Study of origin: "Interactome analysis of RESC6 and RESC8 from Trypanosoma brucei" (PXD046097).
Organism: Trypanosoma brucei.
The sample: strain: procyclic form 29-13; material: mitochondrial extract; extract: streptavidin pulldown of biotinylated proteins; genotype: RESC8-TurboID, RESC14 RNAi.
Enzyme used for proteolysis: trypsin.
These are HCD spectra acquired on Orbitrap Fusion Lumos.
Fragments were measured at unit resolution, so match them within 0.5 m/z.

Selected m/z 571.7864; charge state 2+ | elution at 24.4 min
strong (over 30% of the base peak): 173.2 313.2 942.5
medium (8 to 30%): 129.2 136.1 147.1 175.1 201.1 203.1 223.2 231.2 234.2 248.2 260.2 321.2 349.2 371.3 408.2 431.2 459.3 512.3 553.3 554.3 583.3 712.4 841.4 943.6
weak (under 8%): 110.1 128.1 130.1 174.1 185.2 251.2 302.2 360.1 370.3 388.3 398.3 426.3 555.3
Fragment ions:
147.1	y1
248.2	y2
349.2	y3
512.3	y4
583.3	y5
712.4	y6
841.4	y7
942.5	y8
201.1	b2
302.2	b3
431.2	b4
129.2	y1-H2O
231.2	y2-NH3
173.2	a2
136.1	immonium Y
943.6	y8 M+1
Interpretation: TVTEEAYTTK
Confidence: 99%
Next best: none
Theoretical neutral mass: 1141.5503 Da | Precursor error: +7.0 ppm | Backbone bonds with an ion: 8 of 9 | Protein's organism: Trypanosoma brucei | Order taken from the database: T1-V2